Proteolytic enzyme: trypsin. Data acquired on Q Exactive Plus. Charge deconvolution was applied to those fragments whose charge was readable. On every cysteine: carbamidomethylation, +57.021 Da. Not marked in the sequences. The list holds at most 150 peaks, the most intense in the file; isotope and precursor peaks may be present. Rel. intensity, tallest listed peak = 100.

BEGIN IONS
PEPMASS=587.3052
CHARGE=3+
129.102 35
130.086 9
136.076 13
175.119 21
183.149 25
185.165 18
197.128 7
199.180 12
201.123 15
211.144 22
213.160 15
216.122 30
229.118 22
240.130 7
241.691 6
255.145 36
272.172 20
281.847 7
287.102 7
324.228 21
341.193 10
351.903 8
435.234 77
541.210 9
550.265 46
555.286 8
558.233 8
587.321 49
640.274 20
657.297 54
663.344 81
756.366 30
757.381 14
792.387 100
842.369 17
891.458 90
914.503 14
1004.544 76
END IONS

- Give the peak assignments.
  175.119 -> y1 +R | 272.172 -> y2 +P | 435.234 -> y3 +Y | 550.265 -> y4 +D | 663.344 -> y5 +L | 792.387 -> y6 +E | 891.458 -> y7 +V | 1004.544 -> y8 +L | 558.233 -> b5 | 657.297 -> b6 +V | 756.366 -> b7 +V | 255.145 -> y2-NH3 | 541.210 -> b5-NH3 | 640.274 -> b6-NH3 | 185.165 -> int VL-CO | 201.123 -> int VE-CO | 213.160 -> int VL | 229.118 -> int VE | 136.076 -> imm(Y)

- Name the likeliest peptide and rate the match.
  1. WAADNVVLVELDYPR | near certain, 99%